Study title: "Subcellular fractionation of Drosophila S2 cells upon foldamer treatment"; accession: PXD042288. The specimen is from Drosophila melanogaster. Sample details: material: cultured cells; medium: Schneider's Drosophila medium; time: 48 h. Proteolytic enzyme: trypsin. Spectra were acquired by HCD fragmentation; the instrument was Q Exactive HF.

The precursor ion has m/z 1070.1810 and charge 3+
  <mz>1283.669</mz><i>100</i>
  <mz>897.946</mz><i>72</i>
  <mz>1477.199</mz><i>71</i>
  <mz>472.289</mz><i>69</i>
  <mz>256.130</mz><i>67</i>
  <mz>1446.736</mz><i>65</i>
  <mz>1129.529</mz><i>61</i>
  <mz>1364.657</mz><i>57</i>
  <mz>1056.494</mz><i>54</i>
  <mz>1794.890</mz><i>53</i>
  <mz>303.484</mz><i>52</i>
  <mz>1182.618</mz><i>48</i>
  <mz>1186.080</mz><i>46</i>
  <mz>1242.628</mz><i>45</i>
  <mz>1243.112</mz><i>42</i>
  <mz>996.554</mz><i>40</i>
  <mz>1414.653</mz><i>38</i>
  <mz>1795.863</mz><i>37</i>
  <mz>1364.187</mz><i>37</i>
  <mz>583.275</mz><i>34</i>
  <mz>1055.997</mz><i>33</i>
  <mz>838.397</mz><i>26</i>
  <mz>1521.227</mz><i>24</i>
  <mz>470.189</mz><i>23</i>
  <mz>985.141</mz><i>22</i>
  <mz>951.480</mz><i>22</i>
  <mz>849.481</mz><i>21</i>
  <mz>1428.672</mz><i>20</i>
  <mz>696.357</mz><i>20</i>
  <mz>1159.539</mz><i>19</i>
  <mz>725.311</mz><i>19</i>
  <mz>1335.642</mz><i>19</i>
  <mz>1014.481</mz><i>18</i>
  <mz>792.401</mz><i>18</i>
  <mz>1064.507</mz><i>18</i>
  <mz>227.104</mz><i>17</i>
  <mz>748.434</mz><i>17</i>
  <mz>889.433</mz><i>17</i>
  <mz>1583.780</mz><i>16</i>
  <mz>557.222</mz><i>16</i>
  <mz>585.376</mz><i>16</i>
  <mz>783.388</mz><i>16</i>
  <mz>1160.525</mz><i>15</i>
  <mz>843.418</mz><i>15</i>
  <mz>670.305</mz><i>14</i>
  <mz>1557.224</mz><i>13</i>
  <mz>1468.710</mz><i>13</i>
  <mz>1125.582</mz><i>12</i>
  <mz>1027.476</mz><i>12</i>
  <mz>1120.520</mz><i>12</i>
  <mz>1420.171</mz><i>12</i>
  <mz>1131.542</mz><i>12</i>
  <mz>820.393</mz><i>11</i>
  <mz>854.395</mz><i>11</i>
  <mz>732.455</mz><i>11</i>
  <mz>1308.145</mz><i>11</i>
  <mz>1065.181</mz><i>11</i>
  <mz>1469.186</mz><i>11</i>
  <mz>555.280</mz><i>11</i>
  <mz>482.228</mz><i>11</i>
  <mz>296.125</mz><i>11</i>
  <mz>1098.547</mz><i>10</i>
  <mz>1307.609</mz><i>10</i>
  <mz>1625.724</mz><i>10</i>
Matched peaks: 472.289 y4, 585.376 y5 +L, 748.434 y6 +Y, 849.481 y7 +T, 996.554 y8 +F, 1125.582 y9 +E, 1182.618 y10 +G, 1283.669 y11 +T, 1446.736 y12 +Y, 1583.780 y13 +H, 792.401 y13(2+), 1794.890 y15 +PN, 897.946 y15(2+), 1027.476 y18(2+) +GSD, 1055.997 y19(2+) +G, 1129.529 y20(2+) +F, 1186.080 y21(2+) +I, 1242.628 y22(2+) +I, 1335.642 y24(2+) +GE, 1428.672 y26(2+) +EG, 1477.199 y27(2+) +P, 985.141 y27(3+), 256.130 b3 +PAS, 482.228 b5 +PE, 725.311 b8 +GGE, 838.397 b9 +I, 951.480 b10 +I, 1098.547 b11 +F, 1414.653 b15, 1625.724 b17 +PN, 783.388 y13-H2O(2+), 889.433 y15-NH3(2+), 1120.520 y20-H2O(2+), 1420.171 y26-NH3(2+), 1468.710 y27-NH3(2+), 820.393 b9-H2O, 1064.507 precursor-NH3(3+), 227.104 int. PE, 470.189 int. PEGGE, 583.275 int. PEGGEI, 1056.494 y19(2+)+i
Rank 1: PASPEGGEIIFGGSDPNHYTGEFTYLPVTR
Estimated confidence: confident, 99%
Bond coverage: 20 of 29; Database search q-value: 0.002; Species: Drosophila melanogaster; Termini: one end was not made by the enzyme; Stretches of unproven order: P1-S3, G7-E8, G13-D15, P16-N17, P27-R30